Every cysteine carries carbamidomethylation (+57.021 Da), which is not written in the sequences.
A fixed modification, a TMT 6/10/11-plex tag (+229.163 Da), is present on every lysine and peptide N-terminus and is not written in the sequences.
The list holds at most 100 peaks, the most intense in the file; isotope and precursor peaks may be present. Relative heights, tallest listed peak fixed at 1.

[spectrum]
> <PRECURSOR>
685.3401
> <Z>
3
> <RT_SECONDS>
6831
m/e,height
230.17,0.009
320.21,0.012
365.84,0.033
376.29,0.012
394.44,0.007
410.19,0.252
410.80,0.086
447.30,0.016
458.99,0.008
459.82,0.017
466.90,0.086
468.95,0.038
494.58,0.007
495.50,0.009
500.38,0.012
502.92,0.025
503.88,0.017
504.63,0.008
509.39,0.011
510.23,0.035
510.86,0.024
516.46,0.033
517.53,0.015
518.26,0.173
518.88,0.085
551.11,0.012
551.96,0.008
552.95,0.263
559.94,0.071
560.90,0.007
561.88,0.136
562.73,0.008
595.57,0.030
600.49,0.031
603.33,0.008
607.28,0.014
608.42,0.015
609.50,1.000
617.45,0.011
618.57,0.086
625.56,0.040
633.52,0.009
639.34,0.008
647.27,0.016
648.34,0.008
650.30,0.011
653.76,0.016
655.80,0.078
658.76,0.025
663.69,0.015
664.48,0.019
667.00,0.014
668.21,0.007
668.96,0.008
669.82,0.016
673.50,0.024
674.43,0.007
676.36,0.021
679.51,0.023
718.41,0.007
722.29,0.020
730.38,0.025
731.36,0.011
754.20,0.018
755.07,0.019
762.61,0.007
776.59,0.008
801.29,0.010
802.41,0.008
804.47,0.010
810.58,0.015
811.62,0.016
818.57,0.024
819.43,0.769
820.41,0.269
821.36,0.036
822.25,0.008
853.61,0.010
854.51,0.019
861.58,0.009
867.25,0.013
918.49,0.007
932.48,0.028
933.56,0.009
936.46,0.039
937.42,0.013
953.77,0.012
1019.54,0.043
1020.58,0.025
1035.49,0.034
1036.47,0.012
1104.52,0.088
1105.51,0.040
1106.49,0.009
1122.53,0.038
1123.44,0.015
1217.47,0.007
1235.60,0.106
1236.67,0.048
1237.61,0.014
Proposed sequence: DSSQSSDVSLPDCKA
How sure: 99%
Modifications: only the fixed ones; Formula: C78[13C]8H142N20[15N]2O33S; Precursor error: -2.7 ppm; Explained intensity: 74%; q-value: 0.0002; Precursor neutral mass: 2052.998 Da
Matched peaks: [(609.50, "b10-H2O^2"), (819.43, "y5"), (820.41, "y5 isotope"), (552.95, "b9-H2O^2"), (410.19, "y5^2"), (518.26, "b8^2"), (561.88, "b9^2"), (1235.60, "b10"), (1104.52, "b9-H2O"), (618.57, "b10^2"), (466.90, "y6^2"), (559.94, "y8^2"), (1236.67, "b10 isotope"), (1019.54, "y7"), (936.46, "b7"), (1122.53, "b9"), (468.95, "b7^2"), (510.23, "y7^2"), (1035.49, "b8"), (932.48, "y6"), (1020.58, "y7 isotope"), (679.51, "parent-H2O^3"), (722.29, "y4"), (1123.44, "b9 isotope"), (937.42, "b7 isotope"), (1036.47, "b8 isotope"), (933.56, "y6 isotope")]

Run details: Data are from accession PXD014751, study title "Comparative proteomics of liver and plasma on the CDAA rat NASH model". Derived from Rattus norvegicus. The sample: strain: Han Wistar (RjHan:WI); time: 12 weeks on diet; diet: CDAA and CSAA animals mixed in one TMT plex. Proteins were proteolysed with trypsin. Recorded with CID fragmentation (instrument: Orbitrap Fusion Lumos). Fragment m/z values are accurate only to about 0.5.